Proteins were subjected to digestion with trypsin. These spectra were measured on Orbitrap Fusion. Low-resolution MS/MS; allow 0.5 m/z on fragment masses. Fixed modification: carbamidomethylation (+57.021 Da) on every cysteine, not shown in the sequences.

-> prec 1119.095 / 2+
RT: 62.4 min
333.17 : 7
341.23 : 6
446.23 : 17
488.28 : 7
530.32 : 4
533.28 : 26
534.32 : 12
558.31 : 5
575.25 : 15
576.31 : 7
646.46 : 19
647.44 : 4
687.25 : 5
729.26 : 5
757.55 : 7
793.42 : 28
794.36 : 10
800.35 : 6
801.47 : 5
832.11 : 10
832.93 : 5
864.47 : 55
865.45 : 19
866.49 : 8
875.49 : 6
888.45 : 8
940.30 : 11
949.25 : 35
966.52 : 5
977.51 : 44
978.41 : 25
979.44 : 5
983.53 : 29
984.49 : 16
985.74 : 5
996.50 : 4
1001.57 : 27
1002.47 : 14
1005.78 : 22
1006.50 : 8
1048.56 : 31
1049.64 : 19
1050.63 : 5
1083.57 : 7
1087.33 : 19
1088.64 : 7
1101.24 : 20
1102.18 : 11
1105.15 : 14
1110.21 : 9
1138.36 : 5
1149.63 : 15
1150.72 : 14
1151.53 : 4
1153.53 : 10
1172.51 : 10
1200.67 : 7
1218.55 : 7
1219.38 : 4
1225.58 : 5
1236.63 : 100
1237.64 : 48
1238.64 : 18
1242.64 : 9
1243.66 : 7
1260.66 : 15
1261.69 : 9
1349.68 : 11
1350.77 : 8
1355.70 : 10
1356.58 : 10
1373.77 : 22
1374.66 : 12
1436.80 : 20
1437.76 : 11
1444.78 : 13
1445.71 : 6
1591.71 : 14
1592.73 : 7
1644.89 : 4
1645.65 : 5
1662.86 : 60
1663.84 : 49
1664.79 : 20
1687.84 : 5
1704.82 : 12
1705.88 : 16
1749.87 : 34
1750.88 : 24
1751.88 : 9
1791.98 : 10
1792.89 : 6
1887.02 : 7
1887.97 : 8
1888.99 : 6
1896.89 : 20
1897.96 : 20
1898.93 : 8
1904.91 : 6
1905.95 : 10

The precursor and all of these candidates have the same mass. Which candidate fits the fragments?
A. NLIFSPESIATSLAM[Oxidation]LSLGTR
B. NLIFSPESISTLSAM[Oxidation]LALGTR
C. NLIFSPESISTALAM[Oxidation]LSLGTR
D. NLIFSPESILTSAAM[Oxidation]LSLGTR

Which one? C, NLIFSPESISTALAM[Oxidation]LSLGTR. Looking at matched b and y ions, we get 30 for A, 23 for B, 33 for C and 28 for D.

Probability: 0.99
Interpreted peaks: y3 333.17, b3 341.23, y4 446.23, b4 488.28, y5 533.28, y5 isotope 534.32, b5-NH3 558.31, b5 575.25, b5 isotope 576.31, y6 646.46, y6 isotope 647.44, y7 793.42, y7 isotope 794.36, y16 2+ 832.11, y8 864.47, y8 isotope 865.45, y17 2+ 875.49, b8 888.45, y18 2+ 949.25, y9 977.51, y9 isotope 978.41, b9-H2O 983.53, y19-H2O 2+ 996.50, b9 1001.57, b9 isotope 1002.47, y19 2+ 1005.78, y10 1048.56, y10 isotope 1049.64, b10 1088.64, parent-H2O 2+ 1110.21, y11 1149.63, y11 isotope 1150.72, b11-NH3 1172.51, y12-H2O 1218.55, y12-H2O isotope 1219.38, y12 1236.63, y12 isotope 1237.64, b12-H2O 1242.64, b12 1260.66, b12 isotope 1261.69, y13 1349.68, y13 isotope 1350.77, b13-H2O 1355.70, b13 1373.77, b13 isotope 1374.66, y14 1436.80, y14 isotope 1437.76, b14 1444.78, b14 isotope 1445.71, b15 1591.71, b15 isotope 1592.73, y16-H2O 1644.89, y16 1662.86, y16 isotope 1663.84, b16-NH3 1687.84, b16 1704.82, y17 1749.87, y17 isotope 1750.88, b17 1791.98, b17 isotope 1792.89, b18-H2O 1887.02, y18 1896.89, y18 isotope 1897.96, b18 1904.91